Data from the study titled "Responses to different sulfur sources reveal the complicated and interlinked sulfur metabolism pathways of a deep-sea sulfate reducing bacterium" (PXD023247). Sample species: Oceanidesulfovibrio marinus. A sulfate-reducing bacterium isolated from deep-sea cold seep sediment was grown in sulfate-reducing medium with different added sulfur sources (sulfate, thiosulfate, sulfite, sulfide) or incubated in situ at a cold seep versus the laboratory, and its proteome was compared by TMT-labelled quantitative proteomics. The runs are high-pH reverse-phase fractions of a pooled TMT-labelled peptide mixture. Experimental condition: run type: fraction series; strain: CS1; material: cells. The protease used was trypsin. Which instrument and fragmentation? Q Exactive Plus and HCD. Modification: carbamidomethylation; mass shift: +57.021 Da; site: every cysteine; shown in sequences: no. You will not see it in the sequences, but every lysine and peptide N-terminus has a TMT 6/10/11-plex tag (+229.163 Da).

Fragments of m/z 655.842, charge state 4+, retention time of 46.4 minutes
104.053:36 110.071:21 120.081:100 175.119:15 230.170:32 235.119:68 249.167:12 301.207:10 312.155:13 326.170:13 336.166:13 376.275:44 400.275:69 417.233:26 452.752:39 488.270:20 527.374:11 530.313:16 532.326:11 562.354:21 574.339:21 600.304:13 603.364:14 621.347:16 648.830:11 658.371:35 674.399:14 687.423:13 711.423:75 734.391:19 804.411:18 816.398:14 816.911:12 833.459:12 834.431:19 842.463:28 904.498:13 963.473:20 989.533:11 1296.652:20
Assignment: AVPVDMFPHTPHVECAALLMR
Estimated confidence: near certain, 99%
Lower-ranked matches: -
Modifications: only the fixed ones
Calculated mass: 2619.3327 Da
Explained intensity: 62%
Bonds covered: 13 of 20
Precursor neutral mass: 2619.339 Da
Order not fixed by the main ion series: P3-D5, P8-T10, H12-V13, L18-M20
Fragment ions: immonium M (104.053), immonium H (110.071), immonium F (120.081), y1 (175.119), cleaved tag (230.170), internal PH (235.119), b1 (301.207), internal PVD (312.155), internal PHT (336.166), b2 (400.275), y4 (532.326), y10²⁺ (600.304), y5 (603.364), y11²⁺ (648.830), y6 (674.399), b5 (711.423), y7 (834.431), b6 (842.463), y8 (963.473), b7 (989.533), y11 (1296.652)